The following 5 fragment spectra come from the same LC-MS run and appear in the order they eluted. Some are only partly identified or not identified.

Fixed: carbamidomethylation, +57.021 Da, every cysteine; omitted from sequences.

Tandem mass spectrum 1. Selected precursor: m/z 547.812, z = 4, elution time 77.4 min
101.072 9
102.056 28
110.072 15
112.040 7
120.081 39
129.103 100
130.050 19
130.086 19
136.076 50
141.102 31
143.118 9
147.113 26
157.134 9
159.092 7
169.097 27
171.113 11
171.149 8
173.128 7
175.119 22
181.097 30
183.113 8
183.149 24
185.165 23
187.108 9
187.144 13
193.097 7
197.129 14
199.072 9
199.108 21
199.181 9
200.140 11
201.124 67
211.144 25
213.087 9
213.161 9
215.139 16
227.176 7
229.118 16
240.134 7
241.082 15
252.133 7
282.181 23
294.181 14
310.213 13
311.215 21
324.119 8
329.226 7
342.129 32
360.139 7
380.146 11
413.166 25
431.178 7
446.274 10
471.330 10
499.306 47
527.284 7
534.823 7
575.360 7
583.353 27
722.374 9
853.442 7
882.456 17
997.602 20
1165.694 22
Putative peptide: (ac)-SETAPLAPTIPAPAEKTPVKK
Probability correct: 0.90
Other possibilities: none close
Matched intensity: 39%
Labelled peaks:
mz,ion
102.056,a1
129.103,y1-18
130.050,b1
130.086,y1-17
147.113,y1
240.134,internal-APA
241.082,b2-18
282.181,internal-APL
342.129,b3-18
360.139,b3
413.166,b4-18
431.178,b4
471.330,y4
499.306,y9(2+)
527.284,internal-PAEKT
534.823,y10(2+)
583.353,y11(2+)
997.602,y9
1165.694,y11

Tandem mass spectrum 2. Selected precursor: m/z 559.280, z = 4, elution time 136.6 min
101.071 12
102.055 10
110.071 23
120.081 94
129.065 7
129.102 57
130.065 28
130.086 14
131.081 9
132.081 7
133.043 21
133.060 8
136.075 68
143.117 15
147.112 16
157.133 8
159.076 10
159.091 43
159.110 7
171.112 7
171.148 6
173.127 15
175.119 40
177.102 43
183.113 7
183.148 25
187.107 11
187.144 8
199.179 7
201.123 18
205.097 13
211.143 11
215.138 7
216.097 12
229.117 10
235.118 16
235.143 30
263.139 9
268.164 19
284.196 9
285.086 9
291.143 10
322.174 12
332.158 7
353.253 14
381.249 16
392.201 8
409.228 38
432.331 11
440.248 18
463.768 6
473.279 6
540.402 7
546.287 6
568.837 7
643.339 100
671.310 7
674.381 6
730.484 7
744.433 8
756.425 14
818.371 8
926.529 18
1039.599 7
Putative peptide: VYSASQWDCPLGLIPHPHR as its M+1 isotope
Probability correct: 0.90
Other possibilities: none close
Matched intensity: 45%
Labelled peaks:
mz,ion
101.071,imm(Q)
110.071,imm(H)
133.043,imm(C(cam))
136.075,imm(Y)
159.091,imm(W)
175.119,y1
235.143,a2
263.139,b2
268.164,internal-PLG
284.196,internal-LGL
322.174,y5(2+)
332.158,b3-18
381.249,internal-PLGL
392.201,y3-17
409.228,y3
463.768,y8(2+)
546.287,y4
568.837,y10(2+)
643.339,y5
756.425,y6
926.529,y8

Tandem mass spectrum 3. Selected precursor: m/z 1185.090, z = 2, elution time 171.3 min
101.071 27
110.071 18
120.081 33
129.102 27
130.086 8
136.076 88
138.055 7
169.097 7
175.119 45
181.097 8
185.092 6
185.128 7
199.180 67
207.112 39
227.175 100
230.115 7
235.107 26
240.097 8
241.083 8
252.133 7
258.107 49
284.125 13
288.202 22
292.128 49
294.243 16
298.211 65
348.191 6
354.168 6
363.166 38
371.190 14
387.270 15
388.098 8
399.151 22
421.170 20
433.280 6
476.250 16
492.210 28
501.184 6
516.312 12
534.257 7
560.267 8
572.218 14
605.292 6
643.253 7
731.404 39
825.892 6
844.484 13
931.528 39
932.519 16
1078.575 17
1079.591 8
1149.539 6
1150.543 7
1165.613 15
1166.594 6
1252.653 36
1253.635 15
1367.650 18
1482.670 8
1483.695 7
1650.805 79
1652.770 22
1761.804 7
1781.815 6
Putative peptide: LIAYQEPADDSSFSLSQEVLR as its M+1 isotope
Probability correct: 0.90
Other possibilities: none close
Matched intensity: 78%
Labelled peaks:
mz,ion
101.071,imm(Q)
120.081,imm(F)
136.076,imm(Y)
169.097,internal-PA
175.119,y1
185.128,internal-IA
199.180,a2
207.112,internal-AY-28
227.175,b2
230.115,internal-QE-28
235.107,internal-AY
240.097,internal-QE-18
258.107,internal-QE
284.125,internal-PAD
288.202,y2
292.128,internal-YQ
298.211,b3
348.191,internal-IAY
363.166,internal-AYQ
387.270,y3
399.151,internal-PADD
421.170,internal-YQE
476.250,internal-IAYQ
492.210,internal-AYQE
516.312,y4
731.404,y6
825.892,y15(2+)
844.484,y7
931.528,y8
1078.575,y9
1165.613,y10
1252.653,y11
1650.805,y15
1761.804,y16-18

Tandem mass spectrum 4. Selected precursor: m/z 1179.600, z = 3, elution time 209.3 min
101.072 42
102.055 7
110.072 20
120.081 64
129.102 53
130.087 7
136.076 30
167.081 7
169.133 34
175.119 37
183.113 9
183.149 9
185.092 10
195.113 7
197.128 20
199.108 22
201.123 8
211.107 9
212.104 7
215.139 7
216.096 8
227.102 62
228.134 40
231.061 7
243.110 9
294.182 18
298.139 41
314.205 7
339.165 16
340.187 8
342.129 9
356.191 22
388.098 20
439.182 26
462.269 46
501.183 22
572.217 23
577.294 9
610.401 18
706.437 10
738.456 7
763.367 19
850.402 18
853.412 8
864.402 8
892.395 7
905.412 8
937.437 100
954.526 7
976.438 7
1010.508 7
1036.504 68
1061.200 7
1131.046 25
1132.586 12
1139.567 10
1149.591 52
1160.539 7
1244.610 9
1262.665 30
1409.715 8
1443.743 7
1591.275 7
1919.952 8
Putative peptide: LNQPPEDGISSVKFSPNTSQFLLVSSWDTSVR as its M+1 isotope
Probability correct: 0.85
Other possibilities: another sequence or form - 0.15
Matched intensity: 61%
Labelled peaks:
mz,ion
101.072,imm(Q)
102.055,imm(E)
120.081,imm(F)
167.081,internal-SP-18
175.119,y1
183.113,internal-IS-18
185.092,internal-SP
195.113,internal-PP
199.108,internal-PE-28
201.123,internal-IS
211.107,b2-17
212.104,internal-PN
216.096,internal-NT
227.102,internal-PE
228.134,b2
243.110,internal-NQ
339.165,b3-17
342.129,internal-PED
356.191,b3
439.182,internal-PPED
462.269,y4
577.294,y5
763.367,y6
850.402,y7
937.437,y8
1036.504,y9
1149.591,y10
1262.665,y11
1409.715,y12
1919.952,y17-17

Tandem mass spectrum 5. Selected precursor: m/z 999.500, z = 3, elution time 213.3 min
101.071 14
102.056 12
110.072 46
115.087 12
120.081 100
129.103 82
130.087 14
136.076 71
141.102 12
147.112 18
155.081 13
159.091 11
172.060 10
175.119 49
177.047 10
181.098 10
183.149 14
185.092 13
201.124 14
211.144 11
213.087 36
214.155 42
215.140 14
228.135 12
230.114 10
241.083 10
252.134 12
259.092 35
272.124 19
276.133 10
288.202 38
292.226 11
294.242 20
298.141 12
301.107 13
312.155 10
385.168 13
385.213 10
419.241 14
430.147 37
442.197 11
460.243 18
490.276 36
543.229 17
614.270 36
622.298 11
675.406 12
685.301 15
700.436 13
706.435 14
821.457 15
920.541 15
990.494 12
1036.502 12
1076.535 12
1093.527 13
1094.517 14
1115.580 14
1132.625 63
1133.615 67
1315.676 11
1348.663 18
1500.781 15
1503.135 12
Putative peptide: KN(deam)QFQAFTQPATDGLSEPDVFAIAPFR
Probability correct: 0.25
Other possibilities: KNQFQAFTQ(deam)PATDGLSEPDVFAIAPFR - 0.20; KNQFQ(deam)AFTQPATDGLSEPDVFAIAPFR - 0.15; KNQ(deam)FQAFTQPATDGLSEPDVFAIAPFR - 0.15; another sequence or form - 0.25
Too few site-determining ions to place the modification firmly.
Labelled peaks for the first candidate:
mz,ion
101.071,imm(Q)
102.056,imm(E)
120.081,imm(F)
175.119,y1
312.155,internal-PDV
385.168,internal-PATD
419.241,y3
490.276,y4
821.457,y7
920.541,y8
1076.535,b9-18
1094.517,b9
1115.580,y10-17
1132.625,y10
1348.663,y12
1500.781,y14-18

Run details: Organism(s): Homo sapiens. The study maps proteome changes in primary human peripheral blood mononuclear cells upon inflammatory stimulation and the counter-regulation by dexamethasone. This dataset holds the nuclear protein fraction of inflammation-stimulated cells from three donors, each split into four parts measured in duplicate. The sample: material: peripheral blood mononuclear cells; treatment: inflammatory stimulation; extract: nuclear proteins; method: Q Exactive LC-MS/MS. Protein cleavage by trypsin. Peptides were fragmented with HCD.